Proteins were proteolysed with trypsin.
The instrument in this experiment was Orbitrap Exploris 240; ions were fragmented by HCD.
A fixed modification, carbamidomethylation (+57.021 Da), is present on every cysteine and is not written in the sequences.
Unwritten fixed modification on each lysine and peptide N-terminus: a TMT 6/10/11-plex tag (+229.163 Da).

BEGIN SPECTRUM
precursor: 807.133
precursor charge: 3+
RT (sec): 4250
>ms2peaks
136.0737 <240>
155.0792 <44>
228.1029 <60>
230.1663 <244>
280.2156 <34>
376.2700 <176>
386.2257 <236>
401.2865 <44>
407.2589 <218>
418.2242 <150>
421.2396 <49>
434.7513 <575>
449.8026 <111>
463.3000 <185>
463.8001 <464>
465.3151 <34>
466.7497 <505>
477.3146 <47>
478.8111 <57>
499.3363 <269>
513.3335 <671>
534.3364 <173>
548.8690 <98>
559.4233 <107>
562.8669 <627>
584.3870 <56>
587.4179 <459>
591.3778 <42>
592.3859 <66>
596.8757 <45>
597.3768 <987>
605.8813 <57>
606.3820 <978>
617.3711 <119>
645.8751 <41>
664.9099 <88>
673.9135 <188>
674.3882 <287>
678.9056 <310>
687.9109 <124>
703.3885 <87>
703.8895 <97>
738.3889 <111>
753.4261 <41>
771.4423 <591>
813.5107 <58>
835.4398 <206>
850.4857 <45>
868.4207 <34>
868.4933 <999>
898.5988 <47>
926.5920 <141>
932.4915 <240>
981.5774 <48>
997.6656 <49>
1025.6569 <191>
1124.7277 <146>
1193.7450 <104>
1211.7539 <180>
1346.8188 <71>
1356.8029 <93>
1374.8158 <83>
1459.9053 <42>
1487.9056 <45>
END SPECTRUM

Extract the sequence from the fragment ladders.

Precursor (3+) at m/z 807.133: neutral mass 2418.377 Da.

The y ions, taken from the C-terminus, build up from water plus a proton (19.018):
y1 376.2700: +357.2522 = K(+229.16)
y2 463.3000: +87.0300 = S
y3 534.3364: +71.0364 = A
y5 738.3889: +204.0525 = perhaps G + M(+15.99) (order unknown)
y6 835.4398: +97.0509 = P
y7 932.4915: +97.0517 = P
MH+ minus the last y ion: 1486.89 = a stretch that the mass alone does not identify

Beginning at a proton (1.007), read the b ions from the N-terminus:
b1 587.4179: +586.4106 = K(+229.16) with the terminal +229.16
b3 813.5107: +226.0928 = perhaps E + P (order unknown)
b4 926.5920: +113.0813 = L/I
b5 1025.6569: +99.0649 = V
b6 1124.7277: +99.0708 = V
b7 1211.7539: +87.0262 = S
b8 1374.8158: +163.0619 = Y
b9 1487.9056: +113.0898 = L/I

Sequence with mass gaps: K[226.0928 Da]LVVSYLPP[204.0525 Da]ASK. L stands for leucine or isoleucine, which have the same mass.

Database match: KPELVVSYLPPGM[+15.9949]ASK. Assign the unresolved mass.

PE accounts for the 226.0928 gap (calc. 226.095).
GM[+15.9949] accounts for the 204.0525 gap (calc. 204.057).
Calculated mass 2418.416 Da; observed 2418.377 Da.

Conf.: very high, 99%
Peak annotations:
ion	m/z
Imm-Y	136.0737
int. PG	155.0792
intact tag	230.1663
y1	376.2700
y6-64^2	386.2257
b3^2	407.2589
y6^2	418.2242
y7-64^2	434.7513
y2	463.3000
b4^2	463.8001
y7^2	466.7497
b5^2	513.3335
y3	534.3364
a1	559.4233
b6^2	562.8669
b1	587.4179
b7-18^2	597.3768
b7^2	606.3820
y4-64	617.3711
y5-64	674.3882
b8-18^2	678.9056
b8^2	687.9109
y5	738.3889
y6-64	771.4423
b3	813.5107
y6	835.4398
y7-64	868.4933
a4	898.5988
b4	926.5920
y7	932.4915
y8-64	981.5774
a5	997.6656
b5	1025.6569
b6	1124.7277
b7-18	1193.7450
b7	1211.7539
a8	1346.8188
b8-18	1356.8029
b8	1374.8158
a9	1459.9053
b9	1487.9056